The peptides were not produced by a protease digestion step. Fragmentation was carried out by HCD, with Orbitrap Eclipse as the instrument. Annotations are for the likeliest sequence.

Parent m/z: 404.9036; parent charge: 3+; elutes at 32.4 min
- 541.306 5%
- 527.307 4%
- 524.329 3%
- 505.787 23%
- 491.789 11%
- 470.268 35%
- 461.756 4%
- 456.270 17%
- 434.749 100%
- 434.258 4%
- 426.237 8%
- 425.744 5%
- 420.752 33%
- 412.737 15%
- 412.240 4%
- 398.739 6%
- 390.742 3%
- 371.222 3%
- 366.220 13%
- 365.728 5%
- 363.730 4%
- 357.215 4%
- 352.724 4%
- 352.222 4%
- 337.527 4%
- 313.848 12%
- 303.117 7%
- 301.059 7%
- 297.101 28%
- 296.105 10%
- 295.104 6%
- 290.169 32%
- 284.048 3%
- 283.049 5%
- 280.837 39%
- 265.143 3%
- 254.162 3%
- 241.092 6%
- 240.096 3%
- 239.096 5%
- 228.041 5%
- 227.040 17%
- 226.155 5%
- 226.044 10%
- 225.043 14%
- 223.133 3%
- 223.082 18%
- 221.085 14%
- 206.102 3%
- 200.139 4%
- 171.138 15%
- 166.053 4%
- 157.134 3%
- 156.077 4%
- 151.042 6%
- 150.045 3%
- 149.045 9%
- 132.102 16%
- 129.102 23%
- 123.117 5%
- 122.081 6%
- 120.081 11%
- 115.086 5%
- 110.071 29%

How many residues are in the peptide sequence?
11 residues in total.

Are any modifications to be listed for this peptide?
No modification to report.

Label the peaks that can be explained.
110.071  imm. H
120.081  b2-NH3++
132.102  y1
357.215  b6-H2O++
366.220  b6++
425.744  b7-H2O++
426.237  b7-NH3++
434.749  b7++
461.756  b8-NH3++
470.268  b8++
505.787  b9++
541.306  b10++

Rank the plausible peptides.
RVRFATHAAAL 98%

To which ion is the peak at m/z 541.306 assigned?
The peak at m/z 541.306 is b10++: the first 10 residues (RVRFATHAAA), charge 2+.

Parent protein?
Splicing factor, proline- and glutamine-rich (SFPQ, P23246), residues 363 to 373.

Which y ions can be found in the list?
y1.